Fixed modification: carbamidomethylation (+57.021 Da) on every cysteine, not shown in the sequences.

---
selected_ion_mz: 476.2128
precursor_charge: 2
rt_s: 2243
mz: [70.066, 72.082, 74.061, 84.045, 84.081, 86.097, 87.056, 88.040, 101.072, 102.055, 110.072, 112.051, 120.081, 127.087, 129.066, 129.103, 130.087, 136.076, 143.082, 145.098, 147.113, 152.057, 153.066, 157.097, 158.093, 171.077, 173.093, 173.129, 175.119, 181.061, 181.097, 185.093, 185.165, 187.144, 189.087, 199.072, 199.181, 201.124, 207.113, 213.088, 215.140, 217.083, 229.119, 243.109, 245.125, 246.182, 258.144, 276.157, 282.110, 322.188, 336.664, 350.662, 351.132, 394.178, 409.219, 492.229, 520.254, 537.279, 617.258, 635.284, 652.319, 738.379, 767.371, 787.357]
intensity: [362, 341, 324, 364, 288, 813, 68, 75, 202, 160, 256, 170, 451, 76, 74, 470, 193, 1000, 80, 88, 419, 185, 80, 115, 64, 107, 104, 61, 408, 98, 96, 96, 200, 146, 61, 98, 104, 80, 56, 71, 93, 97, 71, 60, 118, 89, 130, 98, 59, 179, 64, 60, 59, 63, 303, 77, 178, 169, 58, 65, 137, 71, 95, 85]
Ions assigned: 74.061 is immonium T | 84.045 is a1 | 88.040 is immonium D | 101.072 is immonium Q | 120.081 is immonium F | 158.093 is y1-NH3 | 171.077 is a2 | 175.119 is y1 | 181.061 is b2-H2O | 199.072 is b2 | 282.110 is b3-H2O | 322.188 is y2 | 409.219 is y3 | 520.254 is y4-NH3 | 537.279 is y4 | 635.284 is y5-NH3
Peptide call: [-17.0265]-QSTDQSFR [very high]
Molecular formula: C39H58N12O16
Precursor mass error: +1.8 ppm
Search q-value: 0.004
From protein: CUB_2 domain-containing protein (CELE_F54E2.1, Q9TXK1)
Neutral mass: 950.411 Da

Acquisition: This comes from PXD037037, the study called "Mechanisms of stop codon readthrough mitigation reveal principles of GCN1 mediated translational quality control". The study's record names Caenorhabditis elegans and Homo sapiens. Peptides were produced with trypsin as the protease. Acquired on Q Exactive HF with HCD.